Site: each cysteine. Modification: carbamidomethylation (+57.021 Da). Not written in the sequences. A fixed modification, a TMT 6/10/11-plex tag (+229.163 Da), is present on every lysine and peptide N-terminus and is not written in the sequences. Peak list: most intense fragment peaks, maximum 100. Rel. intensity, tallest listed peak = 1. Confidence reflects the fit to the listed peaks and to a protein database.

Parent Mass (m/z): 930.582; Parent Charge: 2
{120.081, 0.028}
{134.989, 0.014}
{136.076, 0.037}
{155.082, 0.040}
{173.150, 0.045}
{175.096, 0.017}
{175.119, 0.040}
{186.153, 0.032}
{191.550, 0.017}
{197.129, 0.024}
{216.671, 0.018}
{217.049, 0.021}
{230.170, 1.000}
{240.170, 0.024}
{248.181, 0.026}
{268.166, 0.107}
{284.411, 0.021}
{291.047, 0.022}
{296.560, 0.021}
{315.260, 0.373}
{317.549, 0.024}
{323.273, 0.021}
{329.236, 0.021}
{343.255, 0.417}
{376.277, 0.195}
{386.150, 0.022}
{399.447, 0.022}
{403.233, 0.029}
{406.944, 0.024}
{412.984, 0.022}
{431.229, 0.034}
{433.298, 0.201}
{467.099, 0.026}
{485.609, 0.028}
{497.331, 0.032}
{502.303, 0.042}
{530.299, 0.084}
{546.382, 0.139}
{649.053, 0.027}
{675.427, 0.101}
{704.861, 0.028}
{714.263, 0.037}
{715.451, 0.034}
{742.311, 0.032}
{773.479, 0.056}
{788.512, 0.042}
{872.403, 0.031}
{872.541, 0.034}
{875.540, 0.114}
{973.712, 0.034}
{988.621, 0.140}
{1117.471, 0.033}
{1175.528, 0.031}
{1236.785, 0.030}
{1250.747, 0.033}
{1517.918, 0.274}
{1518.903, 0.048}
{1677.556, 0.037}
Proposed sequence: IPGIYVLSLEIGK - 0.99
PTMs: only the fixed ones | Chemical formula: C83[13C]8H152N16[15N]2O22 | Monoisotopic mass: 1859.1538 Da | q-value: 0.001 | Protein's organism: Homo sapiens | Observed mass: 1859.149 Da
Assigned peaks:
ion	m/z
Imm-Y	136.08
PG internal	155.08
whole tag	230.17
PGI internal	268.17
a1+	315.26
b1+	343.26
y1+	376.28
PGIY internal	431.23
y2+	433.30
b3+	497.33
PGIYV internal	530.30
y3+	546.38
y4+	675.43
b5+	773.48
y5+	788.51
b6+	872.54
y6+	875.54
y7+	988.62
y9+	1250.75
y12+	1517.92

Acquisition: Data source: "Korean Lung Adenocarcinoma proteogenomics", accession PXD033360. The sample was sourced from Homo sapiens. Experimental condition: material: lung tissue; clinical group: never-smoker lung adenocarcinoma without EGFR or ALK alteration; extract: tryptic peptides, high-pH reversed-phase fraction, global proteome; fraction: 5. Enzymatic digestion was performed using trypsin. Data were collected with HCD fragmentation on Q Exactive.